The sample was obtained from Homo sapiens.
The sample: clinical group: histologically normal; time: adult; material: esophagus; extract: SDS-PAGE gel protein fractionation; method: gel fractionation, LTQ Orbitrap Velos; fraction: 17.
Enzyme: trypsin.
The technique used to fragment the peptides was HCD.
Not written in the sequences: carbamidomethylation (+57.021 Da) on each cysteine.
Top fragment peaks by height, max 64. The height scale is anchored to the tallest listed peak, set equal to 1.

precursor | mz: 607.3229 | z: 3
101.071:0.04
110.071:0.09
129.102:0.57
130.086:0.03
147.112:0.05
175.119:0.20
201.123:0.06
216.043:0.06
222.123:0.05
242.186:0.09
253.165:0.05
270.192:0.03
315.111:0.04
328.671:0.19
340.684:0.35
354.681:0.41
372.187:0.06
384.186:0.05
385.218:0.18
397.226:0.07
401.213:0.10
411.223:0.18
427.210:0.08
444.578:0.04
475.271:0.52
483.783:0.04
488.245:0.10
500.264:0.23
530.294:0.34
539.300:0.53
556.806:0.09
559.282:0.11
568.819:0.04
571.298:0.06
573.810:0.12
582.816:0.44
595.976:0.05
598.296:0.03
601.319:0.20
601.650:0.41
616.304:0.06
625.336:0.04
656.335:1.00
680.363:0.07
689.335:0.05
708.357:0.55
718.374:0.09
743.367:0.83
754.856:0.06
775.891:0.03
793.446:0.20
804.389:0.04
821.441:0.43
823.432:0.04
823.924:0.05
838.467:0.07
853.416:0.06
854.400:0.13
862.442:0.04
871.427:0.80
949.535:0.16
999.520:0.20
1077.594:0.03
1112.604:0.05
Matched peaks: 175.12 y1, 401.21 y3, 488.25 y4, 559.28 y5, 656.34 y6, 328.67 y6++, 743.37 y7, 372.19 y7++, 871.43 y8, 999.52 y9, 500.26 y9++, 1112.60 y10, 556.81 y10++, 625.34 y11++, 718.37 y12++, 775.89 y13++, 270.19 b2, 385.22 b3, 571.30 b4, 708.36 b5, 354.68 b5++, 821.44 b6, 411.22 b6++, 949.54 b7, 475.27 b7++, 1077.59 b8, 539.30 b8++, 582.82 b9++, 823.43 b14++, 384.19 y3-NH3, 853.42 y8-H2O, 854.40 y8-NH3, 427.21 y8-H2O++, 253.17 b2-NH3, 530.29 b8-H2O++, 573.81 b9-H2O++, 680.36 a5, 793.45 a6, 601.32 parent-H2O+++, 601.65 parent-NH3+++, 242.19 internal LK, 101.07 immonium Q, 110.07 immonium H
Peptide matches:
1) IRDWHLKQSPASPER	secure
PTMs: none
Elemental formula: C80H126N26O23
Error: -1.1 ppm
Explained intensity: 84%
Cleavages seen: 12 of 14
Organism: Homo sapiens
Neutral mass: 1818.947 Da
Order not fixed by the main ion series: I1-R2, P13-E14